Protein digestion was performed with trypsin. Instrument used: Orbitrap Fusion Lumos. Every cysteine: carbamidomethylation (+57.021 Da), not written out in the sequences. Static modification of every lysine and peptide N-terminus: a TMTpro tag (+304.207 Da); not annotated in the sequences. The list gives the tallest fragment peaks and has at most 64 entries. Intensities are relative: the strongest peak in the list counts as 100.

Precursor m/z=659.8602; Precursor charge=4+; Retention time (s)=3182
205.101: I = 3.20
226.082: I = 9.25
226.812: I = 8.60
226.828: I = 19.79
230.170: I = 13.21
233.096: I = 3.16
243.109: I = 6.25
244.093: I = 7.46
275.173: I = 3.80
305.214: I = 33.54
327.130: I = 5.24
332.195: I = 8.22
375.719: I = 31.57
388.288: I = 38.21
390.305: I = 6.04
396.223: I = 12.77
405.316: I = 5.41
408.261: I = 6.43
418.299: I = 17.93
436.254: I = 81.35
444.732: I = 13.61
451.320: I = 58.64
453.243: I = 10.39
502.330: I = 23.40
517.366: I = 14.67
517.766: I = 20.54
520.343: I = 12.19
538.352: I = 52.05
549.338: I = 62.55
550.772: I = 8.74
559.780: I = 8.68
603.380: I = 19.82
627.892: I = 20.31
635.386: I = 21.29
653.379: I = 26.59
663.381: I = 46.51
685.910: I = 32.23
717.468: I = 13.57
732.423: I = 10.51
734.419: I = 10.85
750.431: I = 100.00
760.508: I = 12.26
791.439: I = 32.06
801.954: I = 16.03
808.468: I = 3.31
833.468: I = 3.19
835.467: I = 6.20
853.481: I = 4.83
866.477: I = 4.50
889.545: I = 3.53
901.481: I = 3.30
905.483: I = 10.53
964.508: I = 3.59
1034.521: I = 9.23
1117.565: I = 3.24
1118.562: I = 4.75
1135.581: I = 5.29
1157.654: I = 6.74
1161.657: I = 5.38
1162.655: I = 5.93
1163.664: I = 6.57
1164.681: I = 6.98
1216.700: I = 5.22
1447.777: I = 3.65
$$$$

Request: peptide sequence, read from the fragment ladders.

From precursor m/z 659.8602 and charge 4+, the neutral mass comes to 2635.412 Da.

For the y series, read from the C-terminus and start from water plus a proton (19.018):
y1 451.320: +432.302 = K(+304.21)
y2 538.352: +87.032 = S
y3 653.379: +115.027 = possibly D
y4 750.431: +97.052 = P
What is left from the last y ion to MH+: 1885.99 = an unassigned stretch

b-ion series, N-terminus onward, starting at 1.007 (a proton):
b1 436.254: +435.247 = M with the terminal +304.21
b2 549.338: +113.084 = L/I
b3 663.381: +114.043 = N
b4 791.439: +128.058 = Q
b5 905.483: +114.044 = N
b6 1034.521: +129.038 = E
b7 1135.581: +101.060 = T

Across the two ladders, b 1135.581 to the complement of y 750.431: 751.41 = an unassigned stretch

These singly charged ions give only part of the sequence: MLNQNET[751.41]P[115.027]SK. Leu and Ile weigh the same, so both are written L.

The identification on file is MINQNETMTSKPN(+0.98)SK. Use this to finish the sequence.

Gap 751.41 -> MTSK(+304.21) (751.422)
Gap 115.027 -> N(+0.98) (115.027)
Total: 2635.413 Da calculated, 2635.412 Da from the precursor.

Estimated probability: 0.99
Interpreted peaks:
- int(TM-CO), 205.101
- int(NE-H2O), 226.082
- int(TM), 233.096
- int(NQ), 243.109
- int(NE), 244.093
- cleaved tag, 305.214
- y4^2+, 375.719
- a1, 408.261
- b1, 436.254
- y1, 451.320
- y2-H2O, 520.343
- y2, 538.352
- b2, 549.338
- y6^2+, 635.386
- y3, 653.379
- b3, 663.381
- y7^2+, 685.910
- y4-H2O, 732.423
- y4, 750.431
- b4, 791.439
- y9^2+, 801.954
- y10^2+, 866.477
- b5, 905.483
- b6, 1034.521
- b7-H2O, 1117.565
- b7, 1135.581